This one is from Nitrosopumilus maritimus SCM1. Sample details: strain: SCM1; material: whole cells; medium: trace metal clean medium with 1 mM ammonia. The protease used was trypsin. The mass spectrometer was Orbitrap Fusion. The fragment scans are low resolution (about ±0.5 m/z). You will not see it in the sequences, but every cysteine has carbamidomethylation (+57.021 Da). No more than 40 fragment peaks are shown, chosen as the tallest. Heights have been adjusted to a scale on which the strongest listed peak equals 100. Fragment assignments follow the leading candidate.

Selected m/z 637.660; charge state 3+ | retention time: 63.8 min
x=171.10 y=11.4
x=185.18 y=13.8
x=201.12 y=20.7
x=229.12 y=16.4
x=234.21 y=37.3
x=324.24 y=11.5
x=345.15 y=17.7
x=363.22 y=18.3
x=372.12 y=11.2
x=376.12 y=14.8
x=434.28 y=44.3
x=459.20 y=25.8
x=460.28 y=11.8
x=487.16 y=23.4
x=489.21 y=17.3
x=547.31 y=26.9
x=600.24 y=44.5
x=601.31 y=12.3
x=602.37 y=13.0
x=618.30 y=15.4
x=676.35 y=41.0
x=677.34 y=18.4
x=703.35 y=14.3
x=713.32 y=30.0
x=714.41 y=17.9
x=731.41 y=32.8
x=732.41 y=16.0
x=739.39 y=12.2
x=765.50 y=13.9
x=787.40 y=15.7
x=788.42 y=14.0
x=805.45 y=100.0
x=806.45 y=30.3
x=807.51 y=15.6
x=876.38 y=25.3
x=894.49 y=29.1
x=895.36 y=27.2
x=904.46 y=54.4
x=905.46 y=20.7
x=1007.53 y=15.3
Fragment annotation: [(234.21, "y2"), (363.22, "y3"), (434.28, "y4"), (547.31, "y5"), (676.35, "y6"), (805.45, "y7"), (904.46, "y8"), (618.30, "b5"), (731.41, "b6"), (894.49, "b7"), (1007.53, "b8"), (739.39, "b12++"), (345.15, "y3-H2O"), (787.40, "y7-H2O"), (324.24, "b3-H2O"), (487.16, "b4-H2O"), (600.24, "b5-H2O"), (713.32, "b6-H2O"), (876.38, "b7-H2O"), (601.31, "b5-H2O isotope"), (677.34, "y6 isotope"), (714.41, "b6-H2O isotope"), (732.41, "b6 isotope"), (806.45, "y7 isotope"), (905.46, "y8 isotope")]
Proposed peptide: EPDYLLYLVEELAESK
Posterior probability: 0.99
PTMs: none; Chemical formula: C88H135N17O30; Cleavages seen: 10 of 15; From protein: Phosphoesterase DHHA1 (Nmar_1098, A9A4L6); Protein positions: 234-249; Neutral mass: 1909.958 Da; Residues whose order the peaks leave open: E1-L5, S15-K16